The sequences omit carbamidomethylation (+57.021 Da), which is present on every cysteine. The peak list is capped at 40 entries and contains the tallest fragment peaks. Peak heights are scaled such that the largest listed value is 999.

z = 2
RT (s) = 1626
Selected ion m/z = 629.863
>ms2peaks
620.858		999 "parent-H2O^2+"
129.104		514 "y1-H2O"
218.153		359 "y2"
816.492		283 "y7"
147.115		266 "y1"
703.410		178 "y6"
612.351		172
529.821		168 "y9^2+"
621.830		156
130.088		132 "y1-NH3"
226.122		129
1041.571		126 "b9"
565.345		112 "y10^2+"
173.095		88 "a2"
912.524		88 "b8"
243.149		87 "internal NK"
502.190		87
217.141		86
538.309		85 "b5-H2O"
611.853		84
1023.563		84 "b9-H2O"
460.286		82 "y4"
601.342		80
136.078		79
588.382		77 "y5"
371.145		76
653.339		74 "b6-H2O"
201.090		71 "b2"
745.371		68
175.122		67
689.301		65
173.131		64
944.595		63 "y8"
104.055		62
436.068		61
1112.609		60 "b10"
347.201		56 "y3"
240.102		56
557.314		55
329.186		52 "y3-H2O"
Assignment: EANKLDKLEAK
Confidence: 99%
Mods: none; Monoisotopic mass: 1257.6929 Da; Matched intensity: 74%; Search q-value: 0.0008; From protein: Uncharacterized protein (RAK27_00525, A0AAW9JUH6); Location: 55-65; Neutral mass: 1257.711 Da; Order taken from the database: none

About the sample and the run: Proteins were cut into peptides with trypsin. Instrument = Q Exactive HF-X; fragmentation = HCD.